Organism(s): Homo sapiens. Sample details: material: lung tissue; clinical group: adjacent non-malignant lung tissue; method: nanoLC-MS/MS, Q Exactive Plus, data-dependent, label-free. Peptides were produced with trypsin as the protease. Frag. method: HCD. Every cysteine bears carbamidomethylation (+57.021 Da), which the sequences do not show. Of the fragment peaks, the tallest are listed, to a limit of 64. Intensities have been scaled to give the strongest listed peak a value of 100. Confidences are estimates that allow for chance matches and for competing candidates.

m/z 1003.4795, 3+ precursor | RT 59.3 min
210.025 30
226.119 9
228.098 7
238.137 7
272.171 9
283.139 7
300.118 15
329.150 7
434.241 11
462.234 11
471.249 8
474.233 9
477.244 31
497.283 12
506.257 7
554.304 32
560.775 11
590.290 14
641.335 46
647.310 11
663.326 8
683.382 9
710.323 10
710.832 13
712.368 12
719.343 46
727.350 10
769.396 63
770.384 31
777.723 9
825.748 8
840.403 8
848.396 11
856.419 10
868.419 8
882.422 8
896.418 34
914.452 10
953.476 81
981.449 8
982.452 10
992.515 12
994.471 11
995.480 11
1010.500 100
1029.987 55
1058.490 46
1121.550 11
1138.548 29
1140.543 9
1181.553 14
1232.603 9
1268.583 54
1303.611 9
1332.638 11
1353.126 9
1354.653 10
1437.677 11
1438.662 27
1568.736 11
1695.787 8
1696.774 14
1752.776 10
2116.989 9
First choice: GHRGFSGLQ[Deamidated]GPPGPPGSPGEQGPSGASGPAGPR, 85%; GHRGFSGLQGPPGPPGSPGEQGPSGASGPAGPR isolated at M+1, 5%
Mods: deamidation on Q9 | Elemental formula: C128H194N42O43 | Precursor mass error: -3.9 ppm | Explained intensity: 40% | Cleavages seen: 10 of 32 | Protein's organism: Homo sapiens | Observed mass: 3007.417 Da | Order not shown by the fragments: G1-E20, P29-G31, P32-R33
Marked peaks (first sequence): 272.17 y2, 497.28 y5, 554.30 y6, 641.34 y7, 712.37 y8, 769.40 y9, 856.42 y10, 953.48 y11, 477.24 y11++, 1010.50 y12, 1138.55 y13, 560.78 y13-H2O++, 462.23 b9-H2O++, 981.45 b10-NH3, 226.12 GPA internal, 283.14 QGP internal, 982.45 b10-NH3 13C